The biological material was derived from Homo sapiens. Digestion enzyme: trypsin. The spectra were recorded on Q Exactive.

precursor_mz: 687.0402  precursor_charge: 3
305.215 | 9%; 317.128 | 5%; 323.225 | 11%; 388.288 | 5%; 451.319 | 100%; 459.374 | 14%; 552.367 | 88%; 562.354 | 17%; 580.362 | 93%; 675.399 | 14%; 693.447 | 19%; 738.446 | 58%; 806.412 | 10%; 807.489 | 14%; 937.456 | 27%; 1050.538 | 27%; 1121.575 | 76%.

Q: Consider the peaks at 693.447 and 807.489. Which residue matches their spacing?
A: The spacing of 114.042 matches asparagine (N), whose residue mass is 114.043.

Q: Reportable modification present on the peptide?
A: Yes. Modification list: a TMTpro tag on K15.

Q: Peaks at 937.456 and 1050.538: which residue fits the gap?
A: Observed 113.082, residue mass 113.084, matched to leucine or isoleucine (L/I).

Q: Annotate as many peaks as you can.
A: 451.319 [y1], 580.362 [y2], 1121.575 [b10], 1050.538 [b9], 937.456 [b8], 693.447 [y3], 562.354 [y2-18], 807.489 [y4], 806.412 [b7], 305.215 [whole tag], 317.128 [internal-AMN]

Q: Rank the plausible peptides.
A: SLSFRSQMLAMNIEK(tmtpro) (prob. 0.99)

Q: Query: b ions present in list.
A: b7, b8, b9 and b10.

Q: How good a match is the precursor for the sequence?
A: Calculation gives m/z 687.0382, hence an error of +3.0 ppm.